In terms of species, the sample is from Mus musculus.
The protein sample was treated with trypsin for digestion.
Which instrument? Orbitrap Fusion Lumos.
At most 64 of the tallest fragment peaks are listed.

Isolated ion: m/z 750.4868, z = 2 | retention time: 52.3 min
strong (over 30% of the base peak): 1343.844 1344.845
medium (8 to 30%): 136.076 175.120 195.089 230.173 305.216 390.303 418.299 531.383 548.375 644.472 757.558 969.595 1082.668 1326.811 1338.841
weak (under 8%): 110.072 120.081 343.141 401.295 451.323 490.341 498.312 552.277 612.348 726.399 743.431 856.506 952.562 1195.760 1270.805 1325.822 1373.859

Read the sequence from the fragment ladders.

The neutral mass calculated from the precursor m/z 750.4868 and charge 2+ is 1498.959 Da.

y ladder from the C-terminus, baseline water + proton = 19.018:
y1 175.120: +156.102 = R
y3 401.295: +226.175 = a mass that would fit L/I + L/I
y ion 743.431: +342.136 = a gap of unknown composition
y ion 856.506: +113.075 = L/I
y ion 969.595: +113.089 = L/I
y ion 1082.668: +113.073 = L/I
What remains between the final y ion and the whole peptide (MH+)? 417.30 = L/I with the terminal +304.21

b ladder, starting at 1.007 for a proton, read from the N-terminus:
b1 418.299: +417.292 = L/I with the terminal +304.21
b2 531.383: +113.084 = L/I
b3 644.472: +113.089 = L/I
b4 757.558: +113.086 = L/I

So far the sequence reads [+304.2071]-LLLL[342.136 Da][226.175 Da]R, with masses in place of the unread parts. Any L could be I.

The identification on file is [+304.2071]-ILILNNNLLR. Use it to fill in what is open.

The gap of 342.136 is NNN, calculated 342.129.
The gap of 226.175 is LL, calculated 226.168.
Calculated mass 1498.952 Da; observed 1498.959 Da.

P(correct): 99%
Peak annotations:
- y1, 175.120
- y3, 401.295
- y6, 743.431
- y7, 856.506
- y8, 969.595
- y9, 1082.668
- b1, 418.299
- b2, 531.383
- b3, 644.472
- b4, 757.558
- b9, 1325.822
- y4-NH3, 498.312
- y5-NH3, 612.348
- y6-NH3, 726.399
- y8-NH3, 952.562
- b8-NH3, 1195.760
- a1, 390.303
- internal NNN, 343.141
- cleaved tag, 305.216